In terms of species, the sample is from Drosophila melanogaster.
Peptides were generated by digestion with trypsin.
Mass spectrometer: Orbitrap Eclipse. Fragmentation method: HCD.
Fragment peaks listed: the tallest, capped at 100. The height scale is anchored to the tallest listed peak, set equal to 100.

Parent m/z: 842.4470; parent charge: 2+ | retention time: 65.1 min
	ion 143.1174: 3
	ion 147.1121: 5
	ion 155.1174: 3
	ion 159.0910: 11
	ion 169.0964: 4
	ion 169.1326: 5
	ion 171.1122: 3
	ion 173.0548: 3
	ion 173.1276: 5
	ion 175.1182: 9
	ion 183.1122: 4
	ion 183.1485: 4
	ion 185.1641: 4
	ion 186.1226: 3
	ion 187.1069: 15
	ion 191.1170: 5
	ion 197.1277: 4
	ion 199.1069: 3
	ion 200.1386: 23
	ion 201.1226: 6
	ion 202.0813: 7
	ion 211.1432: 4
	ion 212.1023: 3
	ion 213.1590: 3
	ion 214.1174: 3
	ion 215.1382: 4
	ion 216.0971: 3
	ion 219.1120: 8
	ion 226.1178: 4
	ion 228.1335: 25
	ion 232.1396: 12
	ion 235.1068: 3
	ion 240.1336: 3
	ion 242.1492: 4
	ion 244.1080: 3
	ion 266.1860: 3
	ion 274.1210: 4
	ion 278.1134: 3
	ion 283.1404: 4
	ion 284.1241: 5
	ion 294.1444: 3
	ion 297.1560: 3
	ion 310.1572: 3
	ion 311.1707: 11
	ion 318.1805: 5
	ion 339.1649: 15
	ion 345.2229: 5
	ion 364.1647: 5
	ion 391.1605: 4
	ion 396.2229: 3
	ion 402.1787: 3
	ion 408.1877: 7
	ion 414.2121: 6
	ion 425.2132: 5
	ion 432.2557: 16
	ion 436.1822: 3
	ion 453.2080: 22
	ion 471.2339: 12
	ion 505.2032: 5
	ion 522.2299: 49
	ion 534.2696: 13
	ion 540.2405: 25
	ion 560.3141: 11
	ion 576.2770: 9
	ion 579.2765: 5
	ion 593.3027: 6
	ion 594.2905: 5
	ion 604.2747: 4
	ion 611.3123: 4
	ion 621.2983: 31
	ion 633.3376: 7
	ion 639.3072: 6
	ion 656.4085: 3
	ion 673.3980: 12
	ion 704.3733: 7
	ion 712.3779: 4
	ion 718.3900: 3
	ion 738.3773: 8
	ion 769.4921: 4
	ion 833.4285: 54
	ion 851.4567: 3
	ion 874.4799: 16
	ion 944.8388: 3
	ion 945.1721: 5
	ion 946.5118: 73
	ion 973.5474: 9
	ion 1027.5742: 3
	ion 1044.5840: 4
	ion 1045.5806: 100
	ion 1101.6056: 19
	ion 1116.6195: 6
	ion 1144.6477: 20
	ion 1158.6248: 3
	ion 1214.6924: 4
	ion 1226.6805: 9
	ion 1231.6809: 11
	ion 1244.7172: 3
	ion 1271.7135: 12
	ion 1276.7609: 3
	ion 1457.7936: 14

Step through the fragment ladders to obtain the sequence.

Charge 2+ and m/z 842.4470 put the neutral mass of the precursor at 1682.879 Da.

y-ion series, C-terminus onward, starting at 19.018 (water plus a proton):
y1 175.1182: +156.1004 = R
y2 232.1396: +57.0214 = G
y3 345.2229: +113.0833 = L/I
y4 432.2557: +87.0328 = S
y5 560.3141: +128.0584 = Q
y6 673.3980: +113.0839 = L/I
y7 833.4285: +160.0305 = C(+57.02)
y8 946.5118: +113.0833 = L/I
y9 1045.5806: +99.0688 = V
y10 1144.6477: +99.0671 = V
y11 1231.6809: +87.0332 = S
Delta mass, final y ion to intact peptide (MH+): 452.21 = a gap, not read here

b ions, from the N-terminus, starting at a proton (1.007):
b? 339.1649: +338.1576 = a gap, not read here
b? 453.2080: +114.0431 = N
b? 540.2405: +87.0325 = S
b? 639.3072: +99.0667 = V
b? 738.3773: +99.0701 = V
b? 851.4567: +113.0794 = L/I

Result: [338.1576 Da]NSVVLC(cam)LQSLGR, incomplete where a mass is shown. I and L are not distinguished.

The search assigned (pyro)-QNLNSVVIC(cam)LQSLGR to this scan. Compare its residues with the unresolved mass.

The gap of 338.1576 is (pyro)-QNL, calculated 338.159.
Calculated mass 1682.877 Da; observed 1682.879 Da.

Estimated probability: 0.99
What each peak is:
175.1182 y1
232.1396 y2
345.2229 y3
432.2557 y4
560.3141 y5
673.3980 y6
833.4285 y7
946.5118 y8
1045.5806 y9
1144.6477 y10
1231.6809 y11
339.1649 b3
453.2080 b4
540.2405 b5
639.3072 b6
738.3773 b7
851.4567 b8
1027.5742 y9-H2O
436.1822 b4-NH3
522.2299 b5-H2O
621.2983 b6-H2O
311.1707 a3
425.2132 a4
611.3123 a6
143.1174 LG-CO internal
169.0964 SV-H2O internal
171.1122 LG internal
173.1276 SL-CO internal
183.1122 SL-H2O internal
185.1641 VI-CO internal
187.1069 SV internal
200.1386 NL-CO internal
201.1226 SL internal
202.0813 NS internal
213.1590 VI internal
216.0971 QS internal
228.1335 NL internal
242.1492 LQ internal
274.1210 IC(cam) internal
402.1787 C(cam)LQ internal